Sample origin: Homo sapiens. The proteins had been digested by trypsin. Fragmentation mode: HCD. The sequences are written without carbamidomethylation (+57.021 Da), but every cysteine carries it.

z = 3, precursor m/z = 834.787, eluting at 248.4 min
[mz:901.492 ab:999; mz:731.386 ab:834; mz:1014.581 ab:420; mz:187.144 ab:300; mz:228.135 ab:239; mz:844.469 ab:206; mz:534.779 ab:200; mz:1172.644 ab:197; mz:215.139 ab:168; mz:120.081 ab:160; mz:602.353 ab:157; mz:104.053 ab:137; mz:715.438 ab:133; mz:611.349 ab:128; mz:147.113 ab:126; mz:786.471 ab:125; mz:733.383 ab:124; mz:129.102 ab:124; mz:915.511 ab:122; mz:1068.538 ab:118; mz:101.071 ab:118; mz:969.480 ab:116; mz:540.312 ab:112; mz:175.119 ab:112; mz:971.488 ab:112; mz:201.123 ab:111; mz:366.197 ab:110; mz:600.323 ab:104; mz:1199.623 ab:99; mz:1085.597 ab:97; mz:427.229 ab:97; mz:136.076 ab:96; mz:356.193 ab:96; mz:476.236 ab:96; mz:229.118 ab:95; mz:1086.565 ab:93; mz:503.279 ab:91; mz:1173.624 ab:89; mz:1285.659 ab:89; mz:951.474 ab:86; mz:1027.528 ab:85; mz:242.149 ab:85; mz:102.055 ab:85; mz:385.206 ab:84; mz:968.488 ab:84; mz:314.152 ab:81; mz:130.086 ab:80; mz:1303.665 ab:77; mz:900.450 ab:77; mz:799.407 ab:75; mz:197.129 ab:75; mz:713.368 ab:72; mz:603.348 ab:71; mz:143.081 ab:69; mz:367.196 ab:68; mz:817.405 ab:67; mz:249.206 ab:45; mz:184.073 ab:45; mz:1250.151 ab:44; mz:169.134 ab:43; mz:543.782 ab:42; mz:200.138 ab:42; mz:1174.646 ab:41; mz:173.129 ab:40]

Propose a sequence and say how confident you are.
VQQALAGMTSVLMSAIGLPVCLSR 90%

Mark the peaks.
y1 at 175.119, y6 at 731.386, y6^2 at 366.197, y7 at 844.469, y8 at 901.492, y9 at 1014.581, y10 at 1085.597, y11 at 1172.644, y12 at 1303.665, b2 at 228.135, b3 at 356.193, b4 at 427.229, b5 at 540.312, b6 at 611.349, b8 at 799.407, b9 at 900.450, b11 at 1086.565, y6-H2O at 713.368, y12-H2O at 1285.659, b10-H2O at 969.480, b11-H2O at 1068.538, a2 at 200.138, internal PV-CO at 169.134, internal LS-CO at 173.129, internal PV at 197.129, internal LS at 201.123, internal LAG at 242.149, imm(Q) at 101.071, imm(M) at 104.053